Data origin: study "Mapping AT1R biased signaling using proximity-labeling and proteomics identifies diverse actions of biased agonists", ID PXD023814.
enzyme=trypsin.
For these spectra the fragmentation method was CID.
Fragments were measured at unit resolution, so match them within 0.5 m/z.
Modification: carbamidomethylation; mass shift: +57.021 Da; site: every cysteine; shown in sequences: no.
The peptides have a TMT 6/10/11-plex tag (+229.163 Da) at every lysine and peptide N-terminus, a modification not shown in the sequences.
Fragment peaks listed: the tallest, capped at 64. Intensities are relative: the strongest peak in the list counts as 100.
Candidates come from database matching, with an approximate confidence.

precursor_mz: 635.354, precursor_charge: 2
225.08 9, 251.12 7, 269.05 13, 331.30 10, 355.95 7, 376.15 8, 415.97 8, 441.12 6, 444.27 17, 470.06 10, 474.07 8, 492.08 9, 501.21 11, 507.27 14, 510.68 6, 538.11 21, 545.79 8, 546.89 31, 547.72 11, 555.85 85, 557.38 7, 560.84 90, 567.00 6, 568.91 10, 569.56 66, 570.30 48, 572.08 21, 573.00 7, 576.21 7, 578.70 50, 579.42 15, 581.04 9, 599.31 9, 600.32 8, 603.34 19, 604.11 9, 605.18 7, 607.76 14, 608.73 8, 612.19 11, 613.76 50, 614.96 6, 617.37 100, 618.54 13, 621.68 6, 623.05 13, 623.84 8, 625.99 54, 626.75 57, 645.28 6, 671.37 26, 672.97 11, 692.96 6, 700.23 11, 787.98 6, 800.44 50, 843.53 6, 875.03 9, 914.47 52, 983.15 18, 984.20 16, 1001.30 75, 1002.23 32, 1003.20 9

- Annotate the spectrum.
  y2 at 269.05; y5 at 599.31; b1 at 331.30; b2 at 444.27; b4 at 671.37; b5 at 800.44; b6 at 914.47; y2-H2O at 251.12; y4 or y8(2+) at 470.06; precursor-H2O(2+) at 625.99

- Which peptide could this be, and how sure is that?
  TIQVENSHL (confidence 99%)